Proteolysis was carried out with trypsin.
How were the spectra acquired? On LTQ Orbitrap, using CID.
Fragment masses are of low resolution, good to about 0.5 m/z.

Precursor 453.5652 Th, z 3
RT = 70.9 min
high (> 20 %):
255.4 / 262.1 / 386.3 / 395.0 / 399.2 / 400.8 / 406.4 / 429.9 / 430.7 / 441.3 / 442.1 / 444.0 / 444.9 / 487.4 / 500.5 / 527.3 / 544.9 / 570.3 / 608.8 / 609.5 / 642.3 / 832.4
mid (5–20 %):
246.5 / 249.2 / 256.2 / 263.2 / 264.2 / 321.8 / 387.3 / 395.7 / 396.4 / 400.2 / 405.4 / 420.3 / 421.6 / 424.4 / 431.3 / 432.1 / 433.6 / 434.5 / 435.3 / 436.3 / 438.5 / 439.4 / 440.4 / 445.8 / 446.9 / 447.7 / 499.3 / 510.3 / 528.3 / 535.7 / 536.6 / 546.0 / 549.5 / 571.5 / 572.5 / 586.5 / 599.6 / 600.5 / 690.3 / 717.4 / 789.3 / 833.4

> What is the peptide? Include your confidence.
AAKDIAFDQHSR
Assignment confidence: 99%

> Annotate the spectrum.
y9++: 544.9
y10+++: 406.4
y10++: 608.8
y6++: 395.0
y3: 399.2
y11+++: 429.9
b8: 832.4
b6: 570.3
y4: 527.3
y8++: 487.4
y2: 262.1
y5: 642.3
b4 or y6-H2O++: 386.3
b10++: 549.5
y5++: 321.8
y6: 789.3
b6 isotope: 571.5
y4 isotope: 528.3
y4-NH3: 510.3
b8 isotope: 833.4
y3 isotope: 400.2
b5: 499.3
b7: 717.4

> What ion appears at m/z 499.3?
m/z 499.3 is due to b5, that is, the first 5 residues (AAKDI), charge 1+.

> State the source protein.
RuBisCO large subunit-binding protein subunit alpha, chloroplastic (P08926, Pisum sativum), residues 48 to 59; the same sequence is also encoded elsewhere (other genes: 4).